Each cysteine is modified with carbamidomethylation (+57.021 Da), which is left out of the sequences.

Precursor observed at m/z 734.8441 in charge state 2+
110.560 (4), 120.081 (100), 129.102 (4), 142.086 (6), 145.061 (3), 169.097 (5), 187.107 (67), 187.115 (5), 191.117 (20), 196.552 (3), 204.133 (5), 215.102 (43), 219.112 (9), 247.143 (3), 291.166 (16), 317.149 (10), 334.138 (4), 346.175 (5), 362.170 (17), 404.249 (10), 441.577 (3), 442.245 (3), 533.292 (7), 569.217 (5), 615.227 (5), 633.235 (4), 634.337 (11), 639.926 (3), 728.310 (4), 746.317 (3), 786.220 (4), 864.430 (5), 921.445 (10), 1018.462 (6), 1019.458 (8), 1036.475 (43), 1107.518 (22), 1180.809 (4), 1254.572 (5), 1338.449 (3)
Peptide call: DVFAN[Deamidated]GETTELSGK [99%]
Mods: deamidation on N5; Molecular formula: C62H97N15O26; Intensity explained: 84%; Bonds covered: 10 of 13; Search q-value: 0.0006; Organism: Sparus aurata; Neutral mass: 1467.674 Da
Explained peaks:
204.133	y2+
291.166	y3+
404.249	y4+
533.292	y5+
634.337	y6+
864.430	y8+
921.445	y9+
1036.475	y10+
1107.518	y11+
1254.572	y12+
215.102	b2+
362.170	b3+
129.102	y1-H2O+
1018.462	y10-H2O+
1019.458	y10-NH3+
187.107	a2+
145.061	int SG
191.117	int FA-CO
219.112	int FA
247.143	int VF
334.138	int FAN[Deamidated]
120.081	imm(F)

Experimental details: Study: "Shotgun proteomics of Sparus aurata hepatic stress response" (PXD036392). The origin of the sample is Sparus aurata. Experimental condition: material: liver; trial: net handling; time: 45 days. The proteins underwent trypsin digestion. For these measurements the instrument was Q Exactive.